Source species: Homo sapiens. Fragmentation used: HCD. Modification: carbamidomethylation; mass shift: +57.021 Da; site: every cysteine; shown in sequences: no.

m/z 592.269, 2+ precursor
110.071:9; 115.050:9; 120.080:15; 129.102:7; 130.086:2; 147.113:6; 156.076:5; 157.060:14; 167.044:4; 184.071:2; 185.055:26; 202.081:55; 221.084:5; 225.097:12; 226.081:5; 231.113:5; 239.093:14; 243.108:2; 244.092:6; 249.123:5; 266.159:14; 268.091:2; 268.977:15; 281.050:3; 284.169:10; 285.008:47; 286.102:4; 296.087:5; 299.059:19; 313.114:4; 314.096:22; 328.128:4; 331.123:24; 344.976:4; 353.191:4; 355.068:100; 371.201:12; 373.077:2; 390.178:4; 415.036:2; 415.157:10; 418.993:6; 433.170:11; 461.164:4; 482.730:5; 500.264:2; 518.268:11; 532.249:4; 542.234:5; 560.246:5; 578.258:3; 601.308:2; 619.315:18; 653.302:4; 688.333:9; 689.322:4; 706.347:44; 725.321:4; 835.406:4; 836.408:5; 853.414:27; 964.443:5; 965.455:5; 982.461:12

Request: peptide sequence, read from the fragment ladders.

Neutral mass 1182.523 Da (precursor m/z 592.269, 2+).

Beginning at water plus a proton (19.018), read the y ions from the C-terminus:
y1 147.113: +128.095 = K
y2 284.169: +137.056 = H
y3 371.201: +87.032 = S
y4 518.268: +147.067 = F
y5 619.315: +101.047 = T
y6 706.347: +87.032 = S
y7 853.414: +147.067 = F
y8 982.461: +129.047 = E
From the last y ion to the intact peptide (MH+): 201.07 = possibly N + S (order not shown)

b series (read from the N-terminus; start 1.007, a proton):
b2 202.081: +201.074 = possibly N + S (order not shown)
b3 331.123: +129.042 = E

Result: [201.074 Da]EFSTFSHK, incomplete where a mass is shown.

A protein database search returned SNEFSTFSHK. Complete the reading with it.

201.074: SN, 201.075 by calculation
Its calculated mass is 1182.531 Da, and the precursor gives 1182.523.

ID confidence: very strong
Peak assignments:
147.11: y1
284.17: y2
371.20: y3
518.27: y4
619.32: y5
706.35: y6
853.41: y7
982.46: y8
202.08: b2
331.12: b3
129.10: y1-H2O
130.09: y1-NH3
266.16: y2-H2O
353.19: y3-H2O
601.31: y5-H2O
688.33: y6-H2O
689.32: y6-NH3
835.41: y7-H2O
964.44: y8-H2O
482.73: y8-H2O^2
184.07: b2-H2O
185.06: b2-NH3
313.11: b3-H2O
314.10: b3-NH3
461.16: b4-NH3
225.10: internal-SH
226.08: internal-NE-H2O
231.11: internal-TF-H2O
244.09: internal-NE
249.12: internal-TF
110.07: H immonium
120.08: F immonium
965.46: y8-H2O+i